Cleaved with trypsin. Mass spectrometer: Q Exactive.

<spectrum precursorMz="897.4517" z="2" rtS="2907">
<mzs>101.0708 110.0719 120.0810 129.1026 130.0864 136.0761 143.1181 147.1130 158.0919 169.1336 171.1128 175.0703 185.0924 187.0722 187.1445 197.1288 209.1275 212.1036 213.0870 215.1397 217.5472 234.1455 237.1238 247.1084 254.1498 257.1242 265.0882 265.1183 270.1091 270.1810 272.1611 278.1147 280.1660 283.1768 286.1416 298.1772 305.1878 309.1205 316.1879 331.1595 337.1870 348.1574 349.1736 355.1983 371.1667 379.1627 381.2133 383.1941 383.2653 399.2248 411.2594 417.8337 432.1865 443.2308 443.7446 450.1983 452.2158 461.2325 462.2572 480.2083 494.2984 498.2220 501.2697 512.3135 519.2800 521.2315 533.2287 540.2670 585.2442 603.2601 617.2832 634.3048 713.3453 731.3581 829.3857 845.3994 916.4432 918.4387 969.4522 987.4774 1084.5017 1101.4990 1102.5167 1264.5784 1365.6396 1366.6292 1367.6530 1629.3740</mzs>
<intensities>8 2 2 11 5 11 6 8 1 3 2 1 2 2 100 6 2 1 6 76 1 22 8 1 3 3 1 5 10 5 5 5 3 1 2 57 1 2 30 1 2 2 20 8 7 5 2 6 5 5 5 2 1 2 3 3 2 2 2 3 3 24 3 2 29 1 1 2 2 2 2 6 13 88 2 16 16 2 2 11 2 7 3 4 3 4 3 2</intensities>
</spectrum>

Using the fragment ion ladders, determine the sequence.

The uncharged mass of the precursor at m/z 897.4517 (2+) is 1792.889 Da.

Series: y; read from: C-terminus; start: water plus a proton (19.018):
y1 147.1130: +128.0952 = K
y2 234.1455: +87.0325 = S
y3 349.1736: +115.0281 = D
y4 462.2572: +113.0836 = L/I
y5 519.2800: +57.0228 = G
y6 634.3048: +115.0248 = D
y7 731.3581: +97.0533 = P
y8 845.3994: +114.0413 = N
y9 916.4432: +71.0438 = A
y10 987.4774: +71.0342 = A
y12 1264.5784: +277.1010 = perhaps N + Y (order unknown)
y13 1365.6396: +101.0612 = T
Last y -> MH+ (whole peptide): 428.26 = an unassigned stretch

The b series is read from the N-terminus and starts from a proton (1.007):
b2 215.1397: +214.1324 = perhaps L/I + T (order unknown)
b3 316.1879: +101.0482 = T

From b 316.1879, y 1365.6396 and the neutral mass: 113.08 = L/I

From these steps alone: [214.1324 Da]TLT[277.1010 Da]AANPDGLDSK. L = Leu or Ile.

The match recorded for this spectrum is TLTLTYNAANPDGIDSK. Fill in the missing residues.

214.1324 = TL (calculated 214.132)
277.1010 = YN (calculated 277.106)
Calculated mass 1792.884 Da; observed 1792.889 Da.

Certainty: 0.99
Annotated peaks:
  187.1445 a2
  731.3581 y7
  215.1397 b2
  298.1772 b3-H2O
  316.1879 b3
  519.2800 y5
  498.2220 int. PDGID
  234.1455 y2
  349.1736 y3
  845.3994 y8
  916.4432 y9
  713.3453 y7-H2O
  129.1026 y1-H2O
  987.4774 y10
  136.0761 Imm-Y
  270.1091 int. PDG
  237.1238 int. TY-CO
  147.1130 y1
  371.1667 int. NAAN
  197.1288 b2-H2O
  383.1941 int. PDGI
  213.0870 int. PD
  634.3048 y6
  143.1181 int. GI-CO
  278.1147 int. YN
  265.1183 int. TY
  411.2594 b4-H2O
  130.0864 y1-NH3
  379.1627 int. TYN
  1264.5784 y12
  450.1983 int. TYNA
  501.2697 y5-H2O
  1365.6396 y13
  257.1242 int. NAA
  512.3135 b5-H2O
  286.1416 int. DGI
  185.0924 int. PD-CO
  1084.5017 y11-NH3
  462.2572 y4
  617.2832 y6-NH3
  171.1128 int. GI
  247.1084 int. TY-H2O
  331.1595 y3-H2O
  212.1036 int. NP